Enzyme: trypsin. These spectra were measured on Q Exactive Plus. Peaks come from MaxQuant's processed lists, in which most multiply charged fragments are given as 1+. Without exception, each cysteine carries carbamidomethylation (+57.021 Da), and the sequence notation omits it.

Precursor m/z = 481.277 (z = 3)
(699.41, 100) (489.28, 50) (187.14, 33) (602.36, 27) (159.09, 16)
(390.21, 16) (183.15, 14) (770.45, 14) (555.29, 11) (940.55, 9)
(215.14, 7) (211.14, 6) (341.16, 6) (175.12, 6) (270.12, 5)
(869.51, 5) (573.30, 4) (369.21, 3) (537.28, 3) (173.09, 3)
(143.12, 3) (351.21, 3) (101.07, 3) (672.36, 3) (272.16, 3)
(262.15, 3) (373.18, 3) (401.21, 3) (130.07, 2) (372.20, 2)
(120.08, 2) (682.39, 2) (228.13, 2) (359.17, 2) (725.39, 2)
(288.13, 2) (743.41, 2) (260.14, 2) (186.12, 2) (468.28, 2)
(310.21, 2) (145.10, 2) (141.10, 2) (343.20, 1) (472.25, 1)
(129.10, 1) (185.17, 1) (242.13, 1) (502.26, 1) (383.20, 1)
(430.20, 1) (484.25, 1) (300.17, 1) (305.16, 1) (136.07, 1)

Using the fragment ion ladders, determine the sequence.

A precursor at m/z 481.277 with charge 3+ means a neutral mass of 1440.809 Da.

y series | from C-terminus | start H2O + H+ (19.018):
y1 175.12: +156.10 = R
y2 262.15: +87.03 = S
y3 390.21: +128.06 = Q
y4 489.28: +99.07 = V
y5 602.36: +113.08 = L/I
y6 699.41: +97.05 = P
y7 770.45: +71.04 = A
y8 869.51: +99.06 = V
y9 940.55: +71.04 = A
Spacing between the final y ion and MH+: 501.27 = a gap of unknown composition

Beginning at a proton (1.007), read the b ions from the N-terminus:
b2 215.14: +214.13 = maybe L/I + T; order not shown
b3 401.21: +186.07 = W
b4 502.26: +101.05 = T
b5 573.30: +71.04 = A
b6 672.36: +99.06 = V
b7 743.41: +71.05 = A

Reading, N- to C-terminus: {214.13}WTAVAPLVQSR (unresolved stretches are given as masses). Leu and Ile weigh the same, so both are written L.

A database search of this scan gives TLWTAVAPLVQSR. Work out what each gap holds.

214.13 = TL (calculated 214.132)
Calculated mass 1440.809 Da; observed 1440.809 Da.

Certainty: secure
Peak assignments:
y6 699.41
y4 489.28
a2 187.14
y5 602.36
W immonium 159.09
y3 390.21
internal PL-CO 183.15
y7 770.45
b5-H2O 555.29
y9 940.55
b2 215.14
internal PL 211.14
internal WTA-H2O 341.16
y1 175.12
internal WT-H2O 270.12
y8 869.51
b5 573.30
internal TA 173.09
Q immonium 101.07
b6 672.36
internal TAV 272.16
y2 262.15
y3-NH3 373.18
b3 401.21
y3-H2O 372.20
y6-NH3 682.39
internal VQ 228.13
internal WTA 359.17
b7-H2O 725.39
internal WT 288.13
b7 743.41
internal WT-CO 260.14
internal PLV 310.21
internal TA-CO 145.10
internal TAVA 343.20
y4-NH3 472.25
b4 502.26
b3-H2O 383.20
b4-H2O 484.25
internal LW 300.17